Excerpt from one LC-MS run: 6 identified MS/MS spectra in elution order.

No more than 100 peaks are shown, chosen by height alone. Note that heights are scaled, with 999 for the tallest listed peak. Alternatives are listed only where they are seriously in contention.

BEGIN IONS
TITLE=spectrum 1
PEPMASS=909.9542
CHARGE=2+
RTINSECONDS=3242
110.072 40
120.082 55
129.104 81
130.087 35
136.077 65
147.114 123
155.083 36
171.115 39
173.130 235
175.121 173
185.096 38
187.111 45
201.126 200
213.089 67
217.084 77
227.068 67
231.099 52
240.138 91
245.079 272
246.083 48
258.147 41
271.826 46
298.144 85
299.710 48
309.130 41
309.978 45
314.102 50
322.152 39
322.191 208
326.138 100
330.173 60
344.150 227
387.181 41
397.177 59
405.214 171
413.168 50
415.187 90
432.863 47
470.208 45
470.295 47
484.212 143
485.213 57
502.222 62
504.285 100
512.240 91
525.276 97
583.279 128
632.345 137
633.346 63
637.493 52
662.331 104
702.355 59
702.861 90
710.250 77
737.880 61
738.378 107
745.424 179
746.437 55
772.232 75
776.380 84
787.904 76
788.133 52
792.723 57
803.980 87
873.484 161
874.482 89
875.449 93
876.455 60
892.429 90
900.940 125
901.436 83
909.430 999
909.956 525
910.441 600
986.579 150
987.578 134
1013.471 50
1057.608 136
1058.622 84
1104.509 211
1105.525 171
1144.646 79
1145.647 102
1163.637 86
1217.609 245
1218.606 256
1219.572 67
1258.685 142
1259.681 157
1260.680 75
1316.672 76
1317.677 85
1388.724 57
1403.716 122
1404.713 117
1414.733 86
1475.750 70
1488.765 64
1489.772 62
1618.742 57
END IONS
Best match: EDVASVINDVNHTNYK with an M+1 precursor
Chance of being right: 99%
Peak labels: y1 +K (147.114); y4 +TNY (525.276); y5 +H (662.331); y6 +N (776.380); y7 +V (875.449); y9 +ND (1104.509); y10 +I (1217.609); y11 +V (1316.672); y12 +S (1403.716); y12^2+ (702.355); y13^2+ +A (737.880); b2 +ED (245.079); b3 +V (344.150); b4 +A (415.187); b5 +S (502.222); y1-H2O (129.104); y1-NH3 (130.087); b2-H2O (227.068); b3-H2O (326.138); b4-H2O (397.177); b5-H2O (484.212); b6-H2O (583.279); a2 (217.084); p-NH3^2+ (900.940); internal-VAS-H2O (240.138); internal-VAS (258.147); imm(H) (110.072); imm(Y) (136.077); b2 iso1 (246.083); b5-H2O iso1 (485.213); y12^2+ iso1 (702.861); y13^2+ iso1 (738.378); y7 iso1 (876.455); p-NH3^2+ iso1 (901.436); y10 iso1 (1218.606); y11 iso1 (1317.677); y12 iso1 (1404.713)

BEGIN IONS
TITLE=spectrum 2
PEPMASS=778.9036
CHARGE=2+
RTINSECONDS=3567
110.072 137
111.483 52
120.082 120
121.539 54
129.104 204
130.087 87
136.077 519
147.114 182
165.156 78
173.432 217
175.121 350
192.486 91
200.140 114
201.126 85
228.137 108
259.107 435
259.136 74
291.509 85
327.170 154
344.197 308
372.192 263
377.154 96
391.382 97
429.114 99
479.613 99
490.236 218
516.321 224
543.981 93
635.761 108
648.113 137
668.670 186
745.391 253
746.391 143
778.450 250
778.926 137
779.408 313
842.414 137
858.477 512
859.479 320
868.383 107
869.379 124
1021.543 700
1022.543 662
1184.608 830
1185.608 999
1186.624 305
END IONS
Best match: GSNIYYINDEIVR with an M+1 precursor
Chance of being right: 99%
Peak labels: y1 +R (175.121); y4 +EIV (516.321); y6 +ND (745.391); y7 +I (858.477); y8 +Y (1021.543); y9 +Y (1184.608); b3 +GSN (259.107); b4 +I (372.192); a4 (344.197); internal-NI-CO (200.140); internal-NI (228.137); imm(Y) (136.077); y6 iso1 (746.391); y7 iso1 (859.479); y8 iso1 (1022.543); y9 iso1 (1185.608)

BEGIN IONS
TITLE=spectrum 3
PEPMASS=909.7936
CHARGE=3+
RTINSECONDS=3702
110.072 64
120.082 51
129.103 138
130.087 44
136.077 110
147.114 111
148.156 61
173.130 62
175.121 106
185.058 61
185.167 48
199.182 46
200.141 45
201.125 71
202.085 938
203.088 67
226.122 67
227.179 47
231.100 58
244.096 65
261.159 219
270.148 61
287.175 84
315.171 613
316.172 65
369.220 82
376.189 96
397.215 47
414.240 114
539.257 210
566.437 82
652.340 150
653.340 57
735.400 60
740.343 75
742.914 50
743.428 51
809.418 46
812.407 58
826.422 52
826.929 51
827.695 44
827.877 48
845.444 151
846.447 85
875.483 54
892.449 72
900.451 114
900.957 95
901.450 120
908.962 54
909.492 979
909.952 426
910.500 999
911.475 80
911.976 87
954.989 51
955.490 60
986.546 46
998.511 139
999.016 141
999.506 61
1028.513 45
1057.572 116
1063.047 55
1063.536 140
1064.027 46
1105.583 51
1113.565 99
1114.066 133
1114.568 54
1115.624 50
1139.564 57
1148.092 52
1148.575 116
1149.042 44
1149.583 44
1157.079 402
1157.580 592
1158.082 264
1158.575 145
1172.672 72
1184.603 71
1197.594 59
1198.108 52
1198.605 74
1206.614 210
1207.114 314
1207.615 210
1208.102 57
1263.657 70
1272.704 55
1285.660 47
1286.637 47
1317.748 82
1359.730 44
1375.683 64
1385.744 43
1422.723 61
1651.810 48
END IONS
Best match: SNIVSTESSGITQHTGAYQIIYDNK with an M+1 precursor
Chance of being right: 99%
Peak labels: y1 +K (147.114); y2 +N (261.159); y3 +D (376.189); y4 +Y (539.257); y5 +I (652.340); y10 (1184.603); y11 +T (1285.660); y12 +H (1422.723); y14 +TQ (1651.810); y14^2+ (826.422); y16^2+ +GI (911.475); y17^2+ +S (954.989); y18^2+ +S (998.511); y20^2+ +TE (1113.565); y21^2+ +S (1157.079); y22^2+ +V (1206.614); b2 +SN (202.085); b3 +I (315.171); b4 +V (414.240); y1-H2O (129.103); y1-NH3 (130.087); y7-H2O (875.483); y22-H2O^2+ (1197.594); b2-NH3 (185.058); b4-NH3 (397.215); b13-H2O (1286.637); a3 (287.175); internal-II-CO (199.182); internal-II (227.179); internal-TE (231.100); imm(H) (110.072); imm(Y) (136.077); b2 iso1 (203.088); b3 iso1 (316.172); y5 iso1 (653.340); y14^2+ iso1 (826.929); y16^2+ iso1 (911.976); y17^2+ iso1 (955.490); y18^2+ iso1 (999.016); y20^2+ iso1 (1114.066); y20^2+ iso2 (1114.568); y21^2+ iso1 (1157.580); y21^2+ iso2 (1158.082); y21^2+ iso3 (1158.575); y22^2+ iso1 (1207.114); y22^2+ iso2 (1207.615)

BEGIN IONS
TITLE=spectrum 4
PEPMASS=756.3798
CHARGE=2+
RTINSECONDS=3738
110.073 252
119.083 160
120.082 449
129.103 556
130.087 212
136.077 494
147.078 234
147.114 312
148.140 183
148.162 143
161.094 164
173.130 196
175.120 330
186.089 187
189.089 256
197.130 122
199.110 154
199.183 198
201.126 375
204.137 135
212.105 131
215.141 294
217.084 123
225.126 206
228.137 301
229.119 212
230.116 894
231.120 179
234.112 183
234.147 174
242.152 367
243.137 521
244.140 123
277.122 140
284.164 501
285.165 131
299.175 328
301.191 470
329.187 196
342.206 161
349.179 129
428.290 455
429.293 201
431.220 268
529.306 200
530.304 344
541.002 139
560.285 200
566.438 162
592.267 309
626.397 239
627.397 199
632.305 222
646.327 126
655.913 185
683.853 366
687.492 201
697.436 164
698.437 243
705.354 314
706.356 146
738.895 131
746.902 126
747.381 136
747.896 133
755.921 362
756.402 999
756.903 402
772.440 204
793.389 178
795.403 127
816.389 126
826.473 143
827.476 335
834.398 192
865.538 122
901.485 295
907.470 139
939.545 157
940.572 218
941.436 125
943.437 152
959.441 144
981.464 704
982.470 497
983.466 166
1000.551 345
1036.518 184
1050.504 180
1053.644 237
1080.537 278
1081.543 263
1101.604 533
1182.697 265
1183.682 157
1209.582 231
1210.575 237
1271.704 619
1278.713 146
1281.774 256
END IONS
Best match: TSLEVFEINEDSK with an M+1 precursor
Chance of being right: 99%
Peak labels: y1 +K (147.114); y2 +S (234.147); y3 +D (349.179); y5 +NE (592.267); y6 +I (705.354); y7 +E (834.398); y8 +F (981.464); y9 +V (1080.537); y10 +E (1209.582); b2 +TS (189.089); b4 +LE (431.220); y1-H2O (129.103); y1-NH3 (130.087); y7-H2O (816.389); b3-H2O (284.164); b8-H2O (901.485); a2 (161.094); imm(F) (120.082); b3-H2O iso1 (285.165); y6 iso1 (706.356); y8 iso1 (982.470); y8 iso2 (983.466); y9 iso1 (1081.543); y10 iso1 (1210.575)

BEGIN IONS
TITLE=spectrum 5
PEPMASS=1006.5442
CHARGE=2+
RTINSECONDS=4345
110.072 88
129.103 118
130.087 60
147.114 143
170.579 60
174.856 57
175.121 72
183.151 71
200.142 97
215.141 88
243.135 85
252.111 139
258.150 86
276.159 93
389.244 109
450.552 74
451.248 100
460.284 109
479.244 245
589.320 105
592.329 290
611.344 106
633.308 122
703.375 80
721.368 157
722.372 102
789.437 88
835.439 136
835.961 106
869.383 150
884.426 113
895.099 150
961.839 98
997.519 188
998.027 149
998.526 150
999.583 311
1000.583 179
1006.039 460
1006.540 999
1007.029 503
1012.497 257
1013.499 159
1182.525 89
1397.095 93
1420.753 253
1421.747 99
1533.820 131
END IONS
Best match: NINHIEYQPLSLEALEK with an M+1 precursor
Chance of being right: 99%
Peak labels: y1 +K (147.114); y2 +E (276.159); y3 +L (389.244); y4 +A (460.284); y5 +E (589.320); y7 +SL (789.437); y9 +PL (999.583); y14^2+ (835.439); b4 (479.244); b5 +I (592.329); b6 +E (721.368); b7 +Y (884.426); b8 +Q (1012.497); y1-H2O (129.103); y1-NH3 (130.087); y2-H2O (258.150); b12-NH3^2+ (703.375); a2 (200.142); a4 (451.248); p-NH3^2+ (997.519); p^2+ (1006.039); internal-IE-CO (215.141); internal-IE (243.135); internal-NH (252.111); internal-PLSLEA (611.344); imm(H) (110.072); b6 iso1 (722.372); p-NH3^2+ iso1 (998.027); p-NH3^2+ iso2 (998.526); y9 iso1 (1000.583); p^2+ iso1 (1006.540); b8 iso1 (1013.499)

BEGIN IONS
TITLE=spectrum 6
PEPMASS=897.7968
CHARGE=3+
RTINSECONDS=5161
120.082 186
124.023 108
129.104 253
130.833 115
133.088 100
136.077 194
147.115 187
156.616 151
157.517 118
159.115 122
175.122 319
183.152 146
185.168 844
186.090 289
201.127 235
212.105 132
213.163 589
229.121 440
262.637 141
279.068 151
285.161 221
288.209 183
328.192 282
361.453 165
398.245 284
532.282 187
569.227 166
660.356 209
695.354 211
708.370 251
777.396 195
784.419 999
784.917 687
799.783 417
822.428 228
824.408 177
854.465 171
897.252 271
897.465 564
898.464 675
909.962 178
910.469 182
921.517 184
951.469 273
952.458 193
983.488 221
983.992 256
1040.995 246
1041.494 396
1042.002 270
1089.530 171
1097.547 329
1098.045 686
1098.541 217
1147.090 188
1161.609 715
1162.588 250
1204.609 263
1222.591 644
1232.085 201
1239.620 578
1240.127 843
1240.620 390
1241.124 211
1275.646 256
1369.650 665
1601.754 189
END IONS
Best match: VIANVIDFGDENKNPLQDYQEIR with an M+1 precursor
Chance of being right: 90%
Peak labels: y1 +R (175.122); y2 +I (288.209); y7 (951.469); y9 +PL (1161.609); y10 +N (1275.646); y16^2+ (983.488); y17^2+ +D (1040.995); y18^2+ +I (1097.547); y21^2+ +ANV (1239.620); b2 +VI (213.163); b4 +AN (398.245); a2 (185.168); p^3+ (897.465); internal-ANV (285.161); internal-VID (328.192); imm(F) (120.082); imm(Y) (136.077); y16^2+ iso1 (983.992); y17^2+ iso1 (1041.494); y17^2+ iso2 (1042.002); y18^2+ iso1 (1098.045); y18^2+ iso2 (1098.541); y21^2+ iso1 (1240.127); y21^2+ iso2 (1240.620); y21^2+ iso3 (1241.124)

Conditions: Digested with trypsin. Precursors were fragmented using HCD; instrument: Orbitrap Fusion.